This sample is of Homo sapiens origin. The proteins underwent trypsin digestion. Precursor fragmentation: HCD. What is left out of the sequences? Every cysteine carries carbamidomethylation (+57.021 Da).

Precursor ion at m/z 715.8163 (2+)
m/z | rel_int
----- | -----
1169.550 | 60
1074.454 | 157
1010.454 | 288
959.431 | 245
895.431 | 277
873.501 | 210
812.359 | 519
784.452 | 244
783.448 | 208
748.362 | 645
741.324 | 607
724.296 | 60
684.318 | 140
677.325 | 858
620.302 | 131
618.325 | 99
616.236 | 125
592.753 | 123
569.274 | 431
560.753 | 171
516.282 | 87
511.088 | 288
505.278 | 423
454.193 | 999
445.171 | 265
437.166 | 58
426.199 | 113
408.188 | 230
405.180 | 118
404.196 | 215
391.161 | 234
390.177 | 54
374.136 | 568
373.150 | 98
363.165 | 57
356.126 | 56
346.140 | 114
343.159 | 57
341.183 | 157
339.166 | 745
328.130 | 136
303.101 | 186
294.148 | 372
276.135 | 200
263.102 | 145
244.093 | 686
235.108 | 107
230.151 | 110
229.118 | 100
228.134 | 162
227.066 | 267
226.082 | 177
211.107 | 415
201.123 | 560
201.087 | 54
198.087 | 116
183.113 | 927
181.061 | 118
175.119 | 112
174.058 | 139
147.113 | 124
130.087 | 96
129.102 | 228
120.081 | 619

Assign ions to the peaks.
120.081: immonium F; 129.102: y1-H2O+; 130.087: y1-NH3+; 147.113: y1+; 201.123: a2+; 211.107: b2-H2O+; 229.118: b2+; 230.151: y2-CH4SO+; 244.093: int(AGD); 276.135: y2-H2O+; 294.148: y2+; 339.166: b3-H2O+; 343.159: int(VQD); 391.161: int(QDF); 404.196: y3-H2O+; 405.180: y3-NH3+; 454.193: b4-H2O+; 505.278: y4-CH4SO+; 569.274: y4+; 592.753: y10-H2O++; 620.302: y5-CH4SO+; 677.325: y6-CH4SO+; 724.296: y6-NH3+; 741.324: y6+; 748.362: y7-CH4SO+; 812.359: y7+; 895.431: y8-CH4SO+; 959.431: y8+; 1010.454: y9-CH4SO+; 1074.454: y9+

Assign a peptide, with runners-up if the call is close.
EVQDFAGDFQM[Oxidation]K (confidence 99%)

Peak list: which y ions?
y1, y2, y4, y6, y7, y8 and y9.

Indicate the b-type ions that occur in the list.
b2.